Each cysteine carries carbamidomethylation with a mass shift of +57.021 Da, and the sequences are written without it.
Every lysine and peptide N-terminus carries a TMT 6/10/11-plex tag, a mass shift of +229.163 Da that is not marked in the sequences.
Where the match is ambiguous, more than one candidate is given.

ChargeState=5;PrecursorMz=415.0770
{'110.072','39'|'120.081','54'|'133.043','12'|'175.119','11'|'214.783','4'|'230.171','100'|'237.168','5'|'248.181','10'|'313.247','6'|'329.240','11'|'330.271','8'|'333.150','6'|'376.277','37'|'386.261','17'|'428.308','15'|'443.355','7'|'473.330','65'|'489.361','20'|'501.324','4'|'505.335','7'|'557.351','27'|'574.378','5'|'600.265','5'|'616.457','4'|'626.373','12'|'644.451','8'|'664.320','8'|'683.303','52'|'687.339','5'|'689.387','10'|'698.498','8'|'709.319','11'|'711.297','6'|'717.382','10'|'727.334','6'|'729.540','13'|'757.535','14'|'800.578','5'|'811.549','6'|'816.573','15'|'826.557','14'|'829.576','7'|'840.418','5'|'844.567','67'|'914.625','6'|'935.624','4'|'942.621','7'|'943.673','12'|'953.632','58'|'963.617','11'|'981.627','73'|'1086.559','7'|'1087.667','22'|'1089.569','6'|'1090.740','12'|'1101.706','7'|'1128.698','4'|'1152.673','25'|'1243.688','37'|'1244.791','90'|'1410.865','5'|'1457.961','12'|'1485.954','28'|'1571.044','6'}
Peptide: GKISHFKIPK
Probability: 99%
Modified residues: only the fixed ones | Calculated mass: 2070.3489 Da | Precursor mass error: -0.1 ppm | Share of listed intensity explained: 54% | Bonds covered: 8 of 9 | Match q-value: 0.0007 | Species: Homo sapiens | Stretches of unproven order: G1-K2
Fragment assignments: 376.277 y1 | 473.330 y2 | 237.168 y2(2+) | 943.673 y4 | 1090.740 y5 | 644.451 b2 | 757.535 b3 | 844.567 b4 | 981.627 b5 | 1128.698 b6 | 1485.954 b7 | 826.557 b4-18 | 963.617 b5-18 | 616.457 a2 | 729.540 a3 | 816.573 a4 | 953.632 a5 | 1457.961 a7 | 110.072 imm H | 120.081 imm F | 230.171 cleaved tag

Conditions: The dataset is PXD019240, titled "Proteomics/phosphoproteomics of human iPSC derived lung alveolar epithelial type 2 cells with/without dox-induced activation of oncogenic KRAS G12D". Taxon: Homo sapiens. Sample conditions: strain: iPSC line with NKX2-1 GFP and SFTPC tdTomato reporters; material: iPSC-derived alveolar epithelial type 2 cells; genotype: doxycycline-inducible KRAS G12D in AAVS1; extract: whole proteome; tmt mix: doxycycline vs vehicle. The enzyme used for digestion was trypsin. The mass spectrometer used for acquisition was Q Exactive HF-X. These are deconvoluted peaks, so an ion of higher charge, the precursor included, can appear at its 1+ m/z.